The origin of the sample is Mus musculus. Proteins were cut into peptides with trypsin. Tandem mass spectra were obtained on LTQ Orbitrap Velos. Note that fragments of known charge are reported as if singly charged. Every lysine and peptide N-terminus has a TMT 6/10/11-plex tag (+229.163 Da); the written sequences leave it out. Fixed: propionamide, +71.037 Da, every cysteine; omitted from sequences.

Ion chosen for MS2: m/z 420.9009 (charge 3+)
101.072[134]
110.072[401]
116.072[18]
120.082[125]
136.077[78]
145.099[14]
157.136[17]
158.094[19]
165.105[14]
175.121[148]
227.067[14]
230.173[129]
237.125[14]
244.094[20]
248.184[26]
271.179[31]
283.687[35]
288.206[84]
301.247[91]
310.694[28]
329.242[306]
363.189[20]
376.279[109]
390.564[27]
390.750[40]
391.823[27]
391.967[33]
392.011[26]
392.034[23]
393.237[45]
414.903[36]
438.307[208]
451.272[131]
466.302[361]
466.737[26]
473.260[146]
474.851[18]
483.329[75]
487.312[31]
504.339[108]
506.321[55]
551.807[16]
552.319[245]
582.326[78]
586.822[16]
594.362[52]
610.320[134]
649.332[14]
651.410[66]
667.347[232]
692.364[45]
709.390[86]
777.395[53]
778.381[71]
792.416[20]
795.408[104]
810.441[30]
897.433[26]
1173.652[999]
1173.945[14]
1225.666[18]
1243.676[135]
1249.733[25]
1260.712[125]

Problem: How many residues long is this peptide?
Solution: The peptide has 8 residues.

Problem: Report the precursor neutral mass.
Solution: In daltons, 1259.681, from (m/z − 1.00728) × 3.

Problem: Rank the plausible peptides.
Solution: VHQDTYIR - 99%

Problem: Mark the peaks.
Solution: 101.072: immonium Q, 110.072: immonium H, 136.077: immonium Y, 158.094: y(1)-NH3, 175.121: y(1), 230.173: tag ion, 244.094: internal QD, 271.179: y(2)-NH3, 288.206: y(2), 301.247: a(1), 329.242: b(1), 414.903: parent-H2O+++, 438.307: a(2), 451.272: y(3), 466.302: b(2), 466.737: y(7)++, 552.319: y(4), 594.362: b(3), 649.332: y(5)-H2O, 667.347: y(5), 692.364: b(4)-NH3, 709.390: b(4), 777.395: y(6)-H2O, 778.381: y(6)-NH3, 795.408: y(6), 810.441: b(5)

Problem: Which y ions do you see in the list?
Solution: y1, y2, y3, y4, y5, y6 and y7.